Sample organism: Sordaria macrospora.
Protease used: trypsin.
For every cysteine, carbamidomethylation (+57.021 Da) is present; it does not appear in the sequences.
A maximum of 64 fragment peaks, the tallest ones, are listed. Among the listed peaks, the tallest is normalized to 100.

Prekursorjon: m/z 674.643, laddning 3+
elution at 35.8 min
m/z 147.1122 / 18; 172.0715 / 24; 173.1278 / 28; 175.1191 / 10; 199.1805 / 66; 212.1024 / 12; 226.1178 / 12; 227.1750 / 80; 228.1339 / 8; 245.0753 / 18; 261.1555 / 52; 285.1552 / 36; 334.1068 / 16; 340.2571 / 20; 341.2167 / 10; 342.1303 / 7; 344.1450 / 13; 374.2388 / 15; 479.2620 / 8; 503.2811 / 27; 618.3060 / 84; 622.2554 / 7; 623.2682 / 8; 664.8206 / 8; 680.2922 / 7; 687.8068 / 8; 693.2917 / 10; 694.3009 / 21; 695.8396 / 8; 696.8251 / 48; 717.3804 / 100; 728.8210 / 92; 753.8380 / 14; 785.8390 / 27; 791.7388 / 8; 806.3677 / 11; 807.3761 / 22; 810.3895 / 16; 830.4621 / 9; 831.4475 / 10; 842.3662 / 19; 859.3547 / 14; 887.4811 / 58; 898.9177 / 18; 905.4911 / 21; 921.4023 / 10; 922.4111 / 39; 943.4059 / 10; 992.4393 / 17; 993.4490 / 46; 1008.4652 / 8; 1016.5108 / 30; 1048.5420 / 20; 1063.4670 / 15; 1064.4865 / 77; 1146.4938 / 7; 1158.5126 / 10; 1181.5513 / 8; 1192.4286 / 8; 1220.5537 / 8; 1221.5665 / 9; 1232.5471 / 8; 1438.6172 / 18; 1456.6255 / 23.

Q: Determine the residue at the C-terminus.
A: K, that is, lysine.

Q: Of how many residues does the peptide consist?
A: Number of residues: 20.

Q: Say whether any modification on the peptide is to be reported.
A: Yes, the peptide bears oxidation on M11.

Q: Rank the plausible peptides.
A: AGQGSGSEQGM(+15.99)EGLVDEINK (99%)

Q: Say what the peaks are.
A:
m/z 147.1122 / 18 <y1>; 172.0715 / 24 <?>; 173.1278 / 28 <?>; 175.1191 / 10 <?>; 199.1805 / 66 <?>; 212.1024 / 12 <?>; 226.1178 / 12 <?>; 227.1750 / 80 <?>; 228.1339 / 8 <?>; 245.0753 / 18 <?>; 261.1555 / 52 <y2>; 285.1552 / 36 <?>; 334.1068 / 16 <GM(+15.99)E internal>; 340.2571 / 20 <?>; 341.2167 / 10 <?>; 342.1303 / 7 <?>; 344.1450 / 13 <VDE internal>; 374.2388 / 15 <y3>; 479.2620 / 8 <?>; 503.2811 / 27 <y4>; 618.3060 / 84 <y5>; 622.2554 / 7 <?>; 623.2682 / 8 <?>; 664.8206 / 8 <?>; 680.2922 / 7 <?>; 687.8068 / 8 <?>; 693.2917 / 10 <?>; 694.3009 / 21 <?>; 695.8396 / 8 <?>; 696.8251 / 48 <?>; 717.3804 / 100 <y6>; 728.8210 / 92 <?>; 753.8380 / 14 <?>; 785.8390 / 27 <?>; 791.7388 / 8 <?>; 806.3677 / 11 <?>; 807.3761 / 22 <?>; 810.3895 / 16 <?>; 830.4621 / 9 <y7>; 831.4475 / 10 <?>; 842.3662 / 19 <?>; 859.3547 / 14 <b10>; 887.4811 / 58 <y8>; 898.9177 / 18 <?>; 905.4911 / 21 <?>; 921.4023 / 10 <?>; 922.4111 / 39 <?>; 943.4059 / 10 <?>; 992.4393 / 17 <?>; 993.4490 / 46 <?>; 1008.4652 / 8 <?>; 1016.5108 / 30 <y9>; 1048.5420 / 20 <?>; 1063.4670 / 15 <?>; 1064.4865 / 77 <?>; 1146.4938 / 7 <?>; 1158.5126 / 10 <?>; 1181.5513 / 8 <?>; 1192.4286 / 8 <?>; 1220.5537 / 8 <?>; 1221.5665 / 9 <?>; 1232.5471 / 8 <?>; 1438.6172 / 18 <?>; 1456.6255 / 23 <?>.

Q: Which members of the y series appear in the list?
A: y1, y2, y3, y4, y5, y6, y7, y8 and y9.